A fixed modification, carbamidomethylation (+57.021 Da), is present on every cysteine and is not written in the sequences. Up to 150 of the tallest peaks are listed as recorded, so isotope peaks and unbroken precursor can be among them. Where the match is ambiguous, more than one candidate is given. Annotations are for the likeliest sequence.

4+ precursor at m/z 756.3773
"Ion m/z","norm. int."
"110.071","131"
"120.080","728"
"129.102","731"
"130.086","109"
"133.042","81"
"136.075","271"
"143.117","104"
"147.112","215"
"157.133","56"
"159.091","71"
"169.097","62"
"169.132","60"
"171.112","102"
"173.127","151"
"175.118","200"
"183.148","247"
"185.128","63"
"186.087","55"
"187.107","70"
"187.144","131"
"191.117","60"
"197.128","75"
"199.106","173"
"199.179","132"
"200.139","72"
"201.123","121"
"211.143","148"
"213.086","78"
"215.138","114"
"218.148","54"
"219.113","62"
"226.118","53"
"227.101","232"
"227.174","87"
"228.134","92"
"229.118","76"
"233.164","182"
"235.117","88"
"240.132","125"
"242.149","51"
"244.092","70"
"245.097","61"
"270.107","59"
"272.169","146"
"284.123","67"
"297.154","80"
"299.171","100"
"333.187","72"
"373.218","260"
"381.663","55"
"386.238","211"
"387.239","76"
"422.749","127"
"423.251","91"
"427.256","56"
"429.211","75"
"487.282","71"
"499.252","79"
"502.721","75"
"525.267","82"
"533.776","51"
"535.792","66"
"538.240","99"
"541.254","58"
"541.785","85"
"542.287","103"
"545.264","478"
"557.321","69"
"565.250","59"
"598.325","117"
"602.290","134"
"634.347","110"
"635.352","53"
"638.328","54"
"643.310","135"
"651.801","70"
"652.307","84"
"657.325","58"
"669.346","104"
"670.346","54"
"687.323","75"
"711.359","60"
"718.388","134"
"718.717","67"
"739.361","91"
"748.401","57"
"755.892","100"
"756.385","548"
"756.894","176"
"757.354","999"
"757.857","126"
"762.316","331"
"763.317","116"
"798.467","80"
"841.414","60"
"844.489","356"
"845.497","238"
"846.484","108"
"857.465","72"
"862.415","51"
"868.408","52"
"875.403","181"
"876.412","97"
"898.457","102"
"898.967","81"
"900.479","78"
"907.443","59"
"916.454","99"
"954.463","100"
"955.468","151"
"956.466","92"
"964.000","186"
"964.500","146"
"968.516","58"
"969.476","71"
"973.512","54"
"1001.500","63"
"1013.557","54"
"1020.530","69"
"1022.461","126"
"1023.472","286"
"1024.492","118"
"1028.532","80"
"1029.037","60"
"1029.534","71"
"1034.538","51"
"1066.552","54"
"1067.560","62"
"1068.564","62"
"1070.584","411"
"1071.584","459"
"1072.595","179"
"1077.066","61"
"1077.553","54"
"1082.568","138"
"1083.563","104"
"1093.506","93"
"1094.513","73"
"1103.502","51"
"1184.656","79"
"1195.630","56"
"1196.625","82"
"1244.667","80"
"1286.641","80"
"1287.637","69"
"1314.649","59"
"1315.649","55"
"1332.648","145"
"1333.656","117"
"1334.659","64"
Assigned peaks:
m/z 175.118: y1
m/z 373.218: y3
m/z 602.290: y5
m/z 762.316: y6
m/z 381.663: y6++
m/z 875.403: y7
m/z 1022.461: y8
m/z 1093.506: y9
m/z 235.117: b2
m/z 565.250: b5
m/z 862.415: b8
m/z 1332.648: b12
m/z 916.454: b25+++
m/z 538.240: y9-H2O++
m/z 1314.649: b12-H2O
m/z 907.443: b17-NH3++
m/z 110.071: imm. H
m/z 120.080: imm. F
m/z 133.042: imm. C(cam)
m/z 763.317: y6 iso1
m/z 876.412: y7 iso1
m/z 1094.513: y9 iso1
m/z 1315.649: b12-H2O iso1
m/z 1333.656: b12 iso1
m/z 1334.659: b12 iso2
Best candidate: HPIGCPSIEEIVKPGDTVAFICNDPTR
Conf.: probable, 90%
Mods: only the fixed ones; Theoretical neutral mass: 3021.4688 Da; Precursor error: +3.7 ppm; Share of listed intensity explained: 19%; Order not fixed by the main ion series: H1-P2, I3-C5, P6-I8, E9-V12, K13-V18, N23-D24
Probably mixed in: LPEGLQMGQKLPEPIFTPAAK, charge 3, m/z 755.75; its peaks: y1 147.112, b2 211.143, y2 218.148, y4 386.238, y5 487.282, y8 844.489, b9 954.463, y10 1070.584, b10 1082.568

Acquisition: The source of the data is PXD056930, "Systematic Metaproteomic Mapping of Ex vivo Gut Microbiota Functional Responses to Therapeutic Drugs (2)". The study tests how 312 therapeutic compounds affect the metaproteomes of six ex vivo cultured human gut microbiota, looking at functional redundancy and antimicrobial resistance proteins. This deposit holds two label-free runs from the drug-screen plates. Conditions of this sample: organism: human gut metagenome; material: feces (ex vivo cultured gut microbiota). Proteins were cut into peptides with trypsin. MS instrument: Orbitrap Exploris 480 | fragmentation: HCD.